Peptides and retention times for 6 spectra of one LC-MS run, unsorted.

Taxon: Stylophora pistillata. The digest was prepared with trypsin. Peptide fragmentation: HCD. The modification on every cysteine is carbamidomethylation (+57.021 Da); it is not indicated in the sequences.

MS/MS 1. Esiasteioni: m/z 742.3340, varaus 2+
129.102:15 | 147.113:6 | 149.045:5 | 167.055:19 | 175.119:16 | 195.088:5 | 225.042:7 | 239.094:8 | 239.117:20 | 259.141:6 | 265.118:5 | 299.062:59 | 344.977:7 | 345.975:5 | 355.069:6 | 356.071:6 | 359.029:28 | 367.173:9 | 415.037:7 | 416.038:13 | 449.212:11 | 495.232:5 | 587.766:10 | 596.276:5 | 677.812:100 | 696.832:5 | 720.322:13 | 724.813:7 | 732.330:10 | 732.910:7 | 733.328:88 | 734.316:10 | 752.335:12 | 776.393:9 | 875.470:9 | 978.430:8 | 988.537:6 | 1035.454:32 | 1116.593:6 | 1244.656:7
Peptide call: EYRGPECQSTTR [almost certain]
What each peak is: {"677.81": "y11++", "733.33": "precursor-H2O++", "1035.45": "y9", "175.12": "y1", "752.34": "y6", "449.21": "b3", "732.33": "b6", "587.77": "y10-NH3++", "978.43": "y8", "259.14": "y2-NH3", "265.12": "a2", "596.28": "y10++"}
RT (min): 3.4

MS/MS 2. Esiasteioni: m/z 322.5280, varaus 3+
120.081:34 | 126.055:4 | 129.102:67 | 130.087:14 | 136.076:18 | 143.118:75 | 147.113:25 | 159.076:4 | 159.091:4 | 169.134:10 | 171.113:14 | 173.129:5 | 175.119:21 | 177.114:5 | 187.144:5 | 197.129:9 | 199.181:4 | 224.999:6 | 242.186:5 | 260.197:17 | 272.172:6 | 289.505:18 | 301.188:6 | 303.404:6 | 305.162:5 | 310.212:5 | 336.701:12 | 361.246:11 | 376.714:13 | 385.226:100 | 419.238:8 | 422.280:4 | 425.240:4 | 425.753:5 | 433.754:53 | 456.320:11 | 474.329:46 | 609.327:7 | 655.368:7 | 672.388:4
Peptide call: VPPPRFPR [almost certain]
What each peak is: {"385.23": "y6++", "433.75": "y7++", "120.08": "immonium F", "175.12": "y1", "289.51": "y7+++", "376.71": "y6-NH3++", "336.70": "y5++", "169.13": "a2", "197.13": "b2", "419.24": "y3", "655.37": "y5-NH3", "272.17": "y2", "425.24": "y7-NH3++", "672.39": "y5"}
RT (min): 61.4

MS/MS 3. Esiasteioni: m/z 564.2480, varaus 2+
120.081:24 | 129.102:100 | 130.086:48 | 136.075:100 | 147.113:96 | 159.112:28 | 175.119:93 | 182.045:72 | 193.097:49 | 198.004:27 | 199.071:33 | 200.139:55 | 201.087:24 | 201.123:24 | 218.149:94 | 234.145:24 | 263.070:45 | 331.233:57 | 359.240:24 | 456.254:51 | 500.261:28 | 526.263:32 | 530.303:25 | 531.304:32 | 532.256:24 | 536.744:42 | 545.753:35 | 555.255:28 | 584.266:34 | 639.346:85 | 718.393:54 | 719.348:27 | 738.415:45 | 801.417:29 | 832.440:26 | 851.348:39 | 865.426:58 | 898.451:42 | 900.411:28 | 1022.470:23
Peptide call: DM(ox)M(ox)CQVLAK [almost certain]
What each peak is: {"129.10": "y1-H2O", "147.11": "y1", "218.15": "y2", "865.43": "y7", "331.23": "y3", "200.14": "y2-H2O", "718.39": "y6", "130.09": "y1-NH3", "263.07": "b2", "199.07": "b2-CH4SO", "201.12": "y2-NH3"}
RT (min): 12.6

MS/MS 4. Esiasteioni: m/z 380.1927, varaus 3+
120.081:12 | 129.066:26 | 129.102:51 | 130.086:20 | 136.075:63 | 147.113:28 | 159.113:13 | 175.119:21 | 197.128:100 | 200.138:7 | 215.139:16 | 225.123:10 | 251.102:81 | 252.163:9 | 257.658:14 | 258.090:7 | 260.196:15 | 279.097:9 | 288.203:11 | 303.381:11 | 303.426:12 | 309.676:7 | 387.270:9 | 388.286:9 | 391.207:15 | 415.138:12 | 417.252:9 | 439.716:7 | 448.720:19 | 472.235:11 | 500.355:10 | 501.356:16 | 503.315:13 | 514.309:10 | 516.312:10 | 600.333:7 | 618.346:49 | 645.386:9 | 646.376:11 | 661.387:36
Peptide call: EIDYDDKIK [almost certain]
What each peak is: {"136.08": "immonium Y", "129.10": "y1-H2O", "618.35": "y5", "147.11": "y1", "130.09": "y1-NH3", "448.72": "y7++", "215.14": "a2", "391.21": "y6++", "260.20": "y2", "503.32": "y4", "225.12": "b2-H2O", "252.16": "y4++", "388.29": "y3", "309.68": "y5++", "439.72": "y7-H2O++", "600.33": "y5-H2O"}
RT (min): 48.2

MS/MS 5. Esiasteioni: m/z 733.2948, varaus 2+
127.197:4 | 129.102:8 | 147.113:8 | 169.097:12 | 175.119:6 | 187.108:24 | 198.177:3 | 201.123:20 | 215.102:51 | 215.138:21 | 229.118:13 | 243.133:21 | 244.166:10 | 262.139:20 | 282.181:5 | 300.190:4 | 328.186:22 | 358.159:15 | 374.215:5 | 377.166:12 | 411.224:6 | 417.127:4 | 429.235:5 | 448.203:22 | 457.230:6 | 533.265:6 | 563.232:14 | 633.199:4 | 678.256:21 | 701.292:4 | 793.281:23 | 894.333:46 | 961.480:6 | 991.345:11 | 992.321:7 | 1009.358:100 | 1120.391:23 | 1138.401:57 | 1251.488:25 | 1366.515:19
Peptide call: VDLEDTDDDADDK [almost certain]
What each peak is: {"1009.36": "y9", "1138.40": "y10", "215.10": "b2", "894.33": "y8", "1251.49": "y11", "187.11": "a2", "1120.39": "y10-H2O", "793.28": "y7", "448.20": "y4", "328.19": "b3", "215.14": "int. LE-CO", "243.13": "int. LE", "678.26": "y6", "262.14": "y2", "201.12": "int. DL-CO", "1366.52": "y12", "358.16": "int. DLE", "563.23": "y5", "229.12": "int. DL", "377.17": "y3", "991.35": "y9-H2O", "147.11": "y1", "129.10": "y1-H2O", "457.23": "b4", "429.24": "a4", "300.19": "a3", "417.13": "int. DDDA"}
RT (min): 19.5

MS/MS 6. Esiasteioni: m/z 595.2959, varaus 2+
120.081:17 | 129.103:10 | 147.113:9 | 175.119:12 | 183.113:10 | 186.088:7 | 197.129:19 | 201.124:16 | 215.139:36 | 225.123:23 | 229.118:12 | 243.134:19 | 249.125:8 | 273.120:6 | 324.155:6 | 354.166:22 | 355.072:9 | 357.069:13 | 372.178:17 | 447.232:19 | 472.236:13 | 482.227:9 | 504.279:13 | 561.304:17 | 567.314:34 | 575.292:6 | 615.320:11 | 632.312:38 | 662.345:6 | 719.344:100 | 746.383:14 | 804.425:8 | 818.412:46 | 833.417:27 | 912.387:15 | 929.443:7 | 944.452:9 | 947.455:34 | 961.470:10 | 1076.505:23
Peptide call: ELEVSGQGTNR [almost certain]
What each peak is: {"719.34": "y7", "818.41": "y8", "632.31": "y6", "215.14": "a2", "947.46": "y9", "225.12": "b2-H2O", "354.17": "b3-H2O", "243.13": "b2", "447.23": "y4", "372.18": "b3", "201.12": "int. EV-CO", "229.12": "int. EV", "175.12": "y1", "929.44": "y9-H2O", "186.09": "int. GQ", "273.12": "int. SGQ", "575.29": "y5"}
RT (min): 9.9